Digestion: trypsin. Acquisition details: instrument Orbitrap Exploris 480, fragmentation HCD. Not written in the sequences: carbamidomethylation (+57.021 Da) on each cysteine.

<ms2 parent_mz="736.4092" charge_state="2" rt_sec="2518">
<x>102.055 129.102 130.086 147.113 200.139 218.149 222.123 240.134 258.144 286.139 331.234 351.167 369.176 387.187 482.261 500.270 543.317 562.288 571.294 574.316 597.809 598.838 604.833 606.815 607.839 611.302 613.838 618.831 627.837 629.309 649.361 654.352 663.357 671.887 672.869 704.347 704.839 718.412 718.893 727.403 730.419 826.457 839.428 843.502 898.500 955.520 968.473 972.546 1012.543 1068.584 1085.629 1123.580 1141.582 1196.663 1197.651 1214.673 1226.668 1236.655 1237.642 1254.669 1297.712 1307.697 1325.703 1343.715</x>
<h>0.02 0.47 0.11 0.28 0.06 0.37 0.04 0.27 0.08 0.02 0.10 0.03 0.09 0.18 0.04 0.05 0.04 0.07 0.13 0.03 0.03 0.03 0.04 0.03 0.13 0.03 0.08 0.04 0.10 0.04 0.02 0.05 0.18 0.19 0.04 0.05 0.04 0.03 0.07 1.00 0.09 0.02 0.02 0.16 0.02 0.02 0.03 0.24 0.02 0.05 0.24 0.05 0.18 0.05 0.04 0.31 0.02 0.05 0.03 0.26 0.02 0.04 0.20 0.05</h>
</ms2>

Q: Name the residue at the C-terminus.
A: Lysine, K.

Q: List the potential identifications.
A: EKEIEIRNEIAK (0.99)

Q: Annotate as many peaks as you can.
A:
727.403  parent-H2O(2+)
129.102  y1-H2O
218.149  y2
1214.673  y10
147.113  y1
240.134  b2-H2O
1254.669  b10
972.546  y8
1085.629  y9
1325.703  b11
671.887  y11(2+)
387.187  b3
1141.582  b9
663.357  b11(2+)
843.502  y7
571.294  b9(2+)
607.839  y10(2+)
130.086  y1-NH3
331.234  y3
627.837  b10(2+)
730.419  y6
369.176  b3-H2O
258.144  b2
562.288  b9-H2O(2+)
200.139  y2-H2O
1236.655  b10-H2O
654.352  b11-H2O(2+)
1123.580  b9-H2O
1196.663  y10-H2O
500.270  b4
543.317  y9(2+)
1197.651  y10-NH3
1307.697  b11-H2O
629.309  b5
482.261  b4-H2O
618.831  b10-H2O(2+)
1237.642  b10-NH3
598.838  y10-H2O(2+)
574.316  y5
611.302  b5-H2O
898.500  b7
102.055  a1
1226.668  a10
955.520  y8-NH3
1297.712  a11
1012.543  b8

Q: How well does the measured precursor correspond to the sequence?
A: The error is -0.2 ppm, given a calculated m/z of 736.4094.

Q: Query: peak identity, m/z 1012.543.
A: The ion b8 gives the peak at m/z 1012.543; it corresponds to the first 8 residues (EKEIEIRN), charge 1+.

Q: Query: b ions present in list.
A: b2, b3, b4, b5, b7, b8, b9, b10 and b11.

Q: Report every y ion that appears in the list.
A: y1, y2, y3, y5, y6, y7, y8, y9, y10 and y11.